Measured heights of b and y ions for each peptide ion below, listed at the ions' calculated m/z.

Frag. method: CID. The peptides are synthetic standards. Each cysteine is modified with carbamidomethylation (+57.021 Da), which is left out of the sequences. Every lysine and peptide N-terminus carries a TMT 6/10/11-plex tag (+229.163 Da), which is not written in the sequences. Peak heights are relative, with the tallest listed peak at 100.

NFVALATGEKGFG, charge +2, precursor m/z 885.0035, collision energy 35
1425.794[8] "y_12",
1278.725[13] "y_11",
1179.657[36] "y_10",
1132.620[9] "b_9",
1108.620[19] "y_9",
1003.577[4] "b_8",
995.536[35] "y_8",
946.556[9] "b_7",
924.499[21] "y_7",
847.488[100] "b_12++",
845.508[24] "b_6",
823.451[26] "y_6",
774.471[87] "b_5",
773.953[29] "b_11++",
766.430[6] "y_5",
745.443[21] "b_10++",
713.401[7] "y_12++",
661.387[40] "b_4",
639.866[3] "y_11++",
637.387[17] "y_4",
590.350[26] "b_3",
498.272[2] "y_8++",
491.282[22] "b_2",
462.753[8] "y_7++",
412.229[2] "y_6++",
344.213[11] "b_1"

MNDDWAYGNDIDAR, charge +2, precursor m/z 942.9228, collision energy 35
1710.727[7] "b_13",
1639.690[61] "b_12",
1524.663[12] "b_11",
1411.579[40] "b_10",
1410.592[5] "y_12",
1296.552[27] "b_9",
1295.565[46] "y_11",
1182.509[7] "b_8",
1180.538[90] "y_10",
1125.487[21] "b_7",
994.459[13] "y_9",
962.424[24] "b_6",
923.422[12] "y_8",
891.387[18] "b_5",
760.358[12] "y_7",
705.307[100] "b_4",
703.337[2] "y_6",
590.281[59] "b_3",
589.294[5] "y_5",
475.254[8] "b_2",
474.267[21] "y_4",
361.211[7] "b_1"

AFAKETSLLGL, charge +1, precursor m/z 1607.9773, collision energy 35
1476.883[30] "b_10",
1419.861[100] "b_9",
1307.777[10] "y_10",
1306.777[59] "b_8",
1193.693[25] "b_7",
1160.709[4] "y_9",
1106.661[13] "b_6",
1089.672[5] "y_8",
1005.613[22] "b_5",
876.571[14] "b_4"